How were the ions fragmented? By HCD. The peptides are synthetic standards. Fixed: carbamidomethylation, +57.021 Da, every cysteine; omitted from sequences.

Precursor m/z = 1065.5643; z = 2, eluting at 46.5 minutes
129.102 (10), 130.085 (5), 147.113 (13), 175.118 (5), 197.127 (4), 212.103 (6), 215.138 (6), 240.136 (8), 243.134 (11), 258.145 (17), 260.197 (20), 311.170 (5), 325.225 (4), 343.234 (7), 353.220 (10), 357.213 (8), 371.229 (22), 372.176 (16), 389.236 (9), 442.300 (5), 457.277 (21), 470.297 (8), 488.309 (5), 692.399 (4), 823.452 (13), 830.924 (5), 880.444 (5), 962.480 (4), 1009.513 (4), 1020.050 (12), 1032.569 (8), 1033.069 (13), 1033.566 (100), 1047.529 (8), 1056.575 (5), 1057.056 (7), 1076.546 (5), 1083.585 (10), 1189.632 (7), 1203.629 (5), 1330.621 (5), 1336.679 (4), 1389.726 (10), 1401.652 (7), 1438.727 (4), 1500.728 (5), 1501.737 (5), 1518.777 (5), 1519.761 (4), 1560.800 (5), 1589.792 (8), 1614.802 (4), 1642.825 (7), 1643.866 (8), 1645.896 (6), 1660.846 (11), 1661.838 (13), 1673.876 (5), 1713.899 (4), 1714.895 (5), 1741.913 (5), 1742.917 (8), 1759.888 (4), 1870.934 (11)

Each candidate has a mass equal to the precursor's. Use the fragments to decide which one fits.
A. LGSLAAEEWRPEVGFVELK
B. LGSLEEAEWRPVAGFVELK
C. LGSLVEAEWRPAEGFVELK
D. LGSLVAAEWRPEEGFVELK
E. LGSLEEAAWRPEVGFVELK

D, which is LGSLVAAEWRPEEGFVELK.

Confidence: almost certain
Assignments: 129.10 y1-H2O; 130.09 y1-NH3; 147.11 y1; 215.14 internal EL-CO; 240.14 b3-H2O; 243.13 internal EL; 258.15 b3; 260.20 y2; 343.23 a4; 353.22 b4-H2O; 357.21 internal GSLV; 371.23 b4; 389.24 y3; 442.30 a5; 470.30 b5; 488.31 y4; 692.40 y6; 830.92 y14²⁺; 880.44 y15²⁺; 1047.53 y9; 1056.58 parent-H2O²⁺; 1057.06 parent-NH3²⁺; 1083.59 b10; 1203.63 y10; 1389.73 y11; 1438.73 b13; 1500.73 y12-H2O; 1501.74 y12-NH3; 1518.78 y12; 1589.79 y13; 1642.83 b15; 1660.85 y14; 1661.84 y14 13C; 1713.90 a16; 1714.90 a16 13C; 1741.91 b16; 1742.92 b16 13C; 1759.89 y15; 1870.93 b17